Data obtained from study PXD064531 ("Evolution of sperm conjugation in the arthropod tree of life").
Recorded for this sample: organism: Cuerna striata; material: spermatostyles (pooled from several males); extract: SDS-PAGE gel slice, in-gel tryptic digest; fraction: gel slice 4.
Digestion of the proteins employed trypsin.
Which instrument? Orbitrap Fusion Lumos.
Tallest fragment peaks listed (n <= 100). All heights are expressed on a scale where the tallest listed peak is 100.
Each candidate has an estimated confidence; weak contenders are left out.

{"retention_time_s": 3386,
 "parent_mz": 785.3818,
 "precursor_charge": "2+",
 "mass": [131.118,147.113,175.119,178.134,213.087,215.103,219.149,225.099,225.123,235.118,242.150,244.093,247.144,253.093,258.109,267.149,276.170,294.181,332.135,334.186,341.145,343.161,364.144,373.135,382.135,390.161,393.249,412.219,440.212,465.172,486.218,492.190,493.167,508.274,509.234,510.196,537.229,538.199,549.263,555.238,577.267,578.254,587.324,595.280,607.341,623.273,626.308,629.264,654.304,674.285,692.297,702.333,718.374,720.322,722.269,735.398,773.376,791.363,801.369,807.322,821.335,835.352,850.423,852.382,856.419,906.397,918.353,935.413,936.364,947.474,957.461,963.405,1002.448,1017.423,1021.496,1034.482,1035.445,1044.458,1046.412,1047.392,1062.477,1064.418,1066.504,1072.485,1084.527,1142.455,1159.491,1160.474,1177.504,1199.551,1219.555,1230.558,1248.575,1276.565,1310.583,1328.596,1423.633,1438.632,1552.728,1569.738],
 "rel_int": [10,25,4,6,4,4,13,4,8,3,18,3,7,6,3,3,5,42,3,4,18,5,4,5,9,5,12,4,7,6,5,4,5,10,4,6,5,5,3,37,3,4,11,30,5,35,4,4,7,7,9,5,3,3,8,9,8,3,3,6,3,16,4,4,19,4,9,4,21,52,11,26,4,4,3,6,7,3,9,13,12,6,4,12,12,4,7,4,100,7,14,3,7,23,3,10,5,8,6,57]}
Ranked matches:
* LQEDHPDQVDVFK (near certain, 99%)
Molecular formula: C69H104N18O24 | Precursor error: +1.2 ppm | Intensity explained: 69% | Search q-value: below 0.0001 | Order taken from the database: L1-Q2
Ion assignments:
mz,ion
147.113,y1
294.181,y2
393.249,y3
508.274,y4
607.341,y5
735.398,y6
850.423,y7
947.474,y8
1084.527,y9
1199.551,y10
1328.596,y11
242.150,b2
486.218,b4
623.273,b5
720.322,b6
835.352,b7
963.405,b8
1062.477,b9
1177.504,b10
1276.565,b11
1423.633,b12
276.170,y2-H2O
718.374,y6-NH3
1066.504,y9-H2O
1310.583,y11-H2O
1438.632,y12-H2O
225.123,b2-NH3
1044.458,b9-H2O
1159.491,b10-H2O
1160.474,b10-NH3
595.280,a5
935.413,a8
1034.482,a9
1248.575,a11
1569.738,precursor
213.087,int(PD)
219.149,int(VF-CO)
225.099,int(DH-CO)
235.118,int(HP)
244.093,int(DQ)
247.144,int(VF)
253.093,int(DH)
341.145,int(PDQ)
343.161,int(DQV)
373.135,int(QED)
382.135,int(EDH)
440.212,int(PDQV)
465.172,int(DHPD)
555.238,int(PDQVD)
654.304,int(PDQVDV)